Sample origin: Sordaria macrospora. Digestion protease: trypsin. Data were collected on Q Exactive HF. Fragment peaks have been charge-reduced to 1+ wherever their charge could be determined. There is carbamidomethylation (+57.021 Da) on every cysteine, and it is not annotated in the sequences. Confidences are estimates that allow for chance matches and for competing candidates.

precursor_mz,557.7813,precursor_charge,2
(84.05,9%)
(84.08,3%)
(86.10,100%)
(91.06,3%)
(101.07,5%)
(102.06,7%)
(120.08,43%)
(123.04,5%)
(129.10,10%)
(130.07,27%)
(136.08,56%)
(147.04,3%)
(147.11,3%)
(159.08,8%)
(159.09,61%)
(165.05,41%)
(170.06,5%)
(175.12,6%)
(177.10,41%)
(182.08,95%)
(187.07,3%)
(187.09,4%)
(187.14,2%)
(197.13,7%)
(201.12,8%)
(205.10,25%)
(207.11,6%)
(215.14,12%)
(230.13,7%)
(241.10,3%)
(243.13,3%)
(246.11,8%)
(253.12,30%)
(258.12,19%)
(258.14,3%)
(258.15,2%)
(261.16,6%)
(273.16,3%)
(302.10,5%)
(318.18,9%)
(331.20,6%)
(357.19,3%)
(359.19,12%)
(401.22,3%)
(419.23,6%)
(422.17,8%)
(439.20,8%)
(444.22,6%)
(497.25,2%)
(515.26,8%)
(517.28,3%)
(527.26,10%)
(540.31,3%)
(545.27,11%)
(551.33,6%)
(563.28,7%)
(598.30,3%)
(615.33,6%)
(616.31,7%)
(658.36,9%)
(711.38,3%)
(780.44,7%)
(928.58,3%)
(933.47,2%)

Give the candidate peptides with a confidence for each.
GFITSGLWAY
Certainty: 99%
Competing matches: -

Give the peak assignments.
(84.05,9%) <unassigned>
(84.08,3%) <unassigned>
(86.10,100%) <immonium L/I>
(91.06,3%) <unassigned>
(101.07,5%) <unassigned>
(102.06,7%) <unassigned>
(120.08,43%) <immonium F>
(123.04,5%) <unassigned>
(129.10,10%) <unassigned>
(130.07,27%) <unassigned>
(136.08,56%) <immonium Y>
(147.04,3%) <unassigned>
(147.11,3%) <unassigned>
(159.08,8%) <unassigned>
(159.09,61%) <immonium W>
(165.05,41%) <unassigned>
(170.06,5%) <unassigned>
(175.12,6%) <unassigned>
(177.10,41%) <a2>
(182.08,95%) <y1>
(187.07,3%) <unassigned>
(187.09,4%) <b2-H2O>
(187.14,2%) <internal-IT-CO>
(197.13,7%) <internal-IT-H2O>
(201.12,8%) <unassigned>
(205.10,25%) <b2>
(207.11,6%) <unassigned>
(215.14,12%) <internal-IT>
(230.13,7%) <unassigned>
(241.10,3%) <unassigned>
(243.13,3%) <unassigned>
(246.11,8%) <internal-TSG>
(253.12,30%) <y2>
(258.12,19%) <unassigned>
(258.14,3%) <unassigned>
(258.15,2%) <unassigned>
(261.16,6%) <internal-FI>
(273.16,3%) <unassigned>
(302.10,5%) <unassigned>
(318.18,9%) <b3>
(331.20,6%) <unassigned>
(357.19,3%) <internal-GLW>
(359.19,12%) <internal-ITSG>
(401.22,3%) <b4-H2O>
(419.23,6%) <b4>
(422.17,8%) <unassigned>
(439.20,8%) <y3>
(444.22,6%) <internal-SGLW>
(497.25,2%) <unassigned>
(515.26,8%) <unassigned>
(517.28,3%) <unassigned>
(527.26,10%) <unassigned>
(540.31,3%) <unassigned>
(545.27,11%) <b6-H2O>
(551.33,6%) <unassigned>
(563.28,7%) <b6>
(598.30,3%) <unassigned>
(615.33,6%) <unassigned>
(616.31,7%) <unassigned>
(658.36,9%) <b7-H2O>
(711.38,3%) <unassigned>
(780.44,7%) <unassigned>
(928.58,3%) <unassigned>
(933.47,2%) <unassigned>

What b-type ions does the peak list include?
b2, b3, b4 and b6.

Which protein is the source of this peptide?
DUF1295-domain-containing protein (SMACR_00167, A0A8S8ZFG2), residues 249 to 258.

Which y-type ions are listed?
y1, y2 and y3.

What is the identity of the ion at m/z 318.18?
mz=318.18; ion=b3; description=the first 3 residues (GFI), charge 1+